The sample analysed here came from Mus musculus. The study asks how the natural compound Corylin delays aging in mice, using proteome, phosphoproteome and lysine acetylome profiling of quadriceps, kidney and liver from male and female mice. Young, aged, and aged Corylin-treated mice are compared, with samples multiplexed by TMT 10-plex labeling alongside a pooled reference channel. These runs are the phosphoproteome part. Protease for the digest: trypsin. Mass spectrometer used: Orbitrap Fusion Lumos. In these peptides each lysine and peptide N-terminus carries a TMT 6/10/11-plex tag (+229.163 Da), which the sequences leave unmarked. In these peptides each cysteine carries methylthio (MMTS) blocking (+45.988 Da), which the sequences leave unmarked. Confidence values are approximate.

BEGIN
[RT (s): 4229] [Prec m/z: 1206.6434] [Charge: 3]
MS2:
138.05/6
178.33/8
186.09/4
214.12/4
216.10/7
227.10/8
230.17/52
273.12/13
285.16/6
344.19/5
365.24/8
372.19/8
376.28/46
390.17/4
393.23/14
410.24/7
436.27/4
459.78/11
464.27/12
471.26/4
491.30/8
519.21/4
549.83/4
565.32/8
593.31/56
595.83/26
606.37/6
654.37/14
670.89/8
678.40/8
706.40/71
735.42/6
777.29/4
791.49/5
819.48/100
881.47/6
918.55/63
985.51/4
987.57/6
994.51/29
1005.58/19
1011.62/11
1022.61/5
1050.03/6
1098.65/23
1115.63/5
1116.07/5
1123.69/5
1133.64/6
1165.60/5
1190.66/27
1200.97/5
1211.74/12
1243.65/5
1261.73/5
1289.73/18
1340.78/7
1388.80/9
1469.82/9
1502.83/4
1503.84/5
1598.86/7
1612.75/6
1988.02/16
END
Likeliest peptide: YAELLVSQGVVNQPEYEEEISKYDK
How sure: 99%
Mods: only the fixed ones
Monoisotopic mass: 3616.9121 Da
Intensity explained: 89%
Backbone bonds with an ion: 23 of 24
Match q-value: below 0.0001
Residues whose order the peaks leave open: P14-E15
Peak assignments: 186.09 internal QG, 214.12 internal VN, 216.10 internal SQ, 227.10 internal PE, 230.17 cleaved tag, 273.12 internal SQG, 285.16 internal QGV, 365.24 a1, 372.19 internal VSQG, 376.28 y1, 390.17 internal PEY, 393.23 b1, 436.27 a2, 464.27 b2, 491.30 y2, 519.21 internal PEYE, 549.83 y5(2+), 565.32 a3, 593.31 b3, 606.37 y6(2+), 654.37 y3, 670.89 y7(2+), 678.40 a4, 706.40 b4, 735.42 y8(2+), 777.29 internal PEYEEE, 791.49 a5, 819.48 b5, 881.47 y10(2+), 918.55 b6, 985.51 y12-H2O(2+), 987.57 b7-H2O, 994.51 y12(2+), 1005.58 b7, 1011.62 y4, 1050.03 y13-NH3(2+), 1098.65 y5, 1115.63 b8-H2O, 1133.64 b8, 1190.66 b9, 1200.97 p-NH3(3+), 1211.74 y6, 1261.73 a10, 1289.73 b10, 1340.78 y7, 1388.80 b11, 1469.82 y8, 1502.83 b12, 1503.84 b12 M+1, 1598.86 y9, 1988.02 y12